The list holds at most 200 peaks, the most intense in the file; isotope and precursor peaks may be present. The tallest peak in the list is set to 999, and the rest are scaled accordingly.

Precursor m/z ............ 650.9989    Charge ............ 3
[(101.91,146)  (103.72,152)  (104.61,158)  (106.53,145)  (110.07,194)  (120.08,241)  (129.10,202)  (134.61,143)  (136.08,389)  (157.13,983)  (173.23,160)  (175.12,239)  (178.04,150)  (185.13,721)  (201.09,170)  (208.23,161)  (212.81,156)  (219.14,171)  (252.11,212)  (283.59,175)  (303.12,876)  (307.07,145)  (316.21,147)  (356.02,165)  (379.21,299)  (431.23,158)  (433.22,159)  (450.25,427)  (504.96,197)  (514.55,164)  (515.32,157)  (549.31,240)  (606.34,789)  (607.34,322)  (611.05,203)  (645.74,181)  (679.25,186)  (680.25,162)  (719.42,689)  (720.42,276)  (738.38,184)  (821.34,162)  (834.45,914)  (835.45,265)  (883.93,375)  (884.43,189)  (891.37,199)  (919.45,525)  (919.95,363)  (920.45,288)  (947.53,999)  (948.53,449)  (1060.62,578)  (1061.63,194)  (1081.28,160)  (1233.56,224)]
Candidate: IAEYM[+15.9949]NH[+15.9949]LIDIGVAGFR [favoured]
Observed mass: 1949.975 Da
Marked peaks:
- y9, 947.53
- a2, 157.13
- y8, 834.45
- y6, 606.34
- b2, 185.13
- y7, 719.42
- y10, 1060.62
- y16^2, 919.45
- y9+i, 948.53
- y4, 450.25
- Imm-Y, 136.08
- y15^2, 883.93
- y16^2+i, 919.95
- y6+i, 607.34
- y3, 379.21
- y16^2+2i, 920.45
- y7+i, 720.42
- y8+i, 835.45
- Imm-F, 120.08
- y5, 549.31
- y1, 175.12
- b7, 891.37
- Imm-H, 110.07
- y10+i, 1061.63
- y15^2+i, 884.43
- internal-AE, 201.09
- y4-NH3, 433.22

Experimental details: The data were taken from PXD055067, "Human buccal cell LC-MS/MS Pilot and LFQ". Source organism: Homo sapiens. The sample: material: buccal epithelial cells; clinical group: healthy control. Protein cleavage by trypsin. Instrument: Q Exactive HF-X (fragmentation by HCD).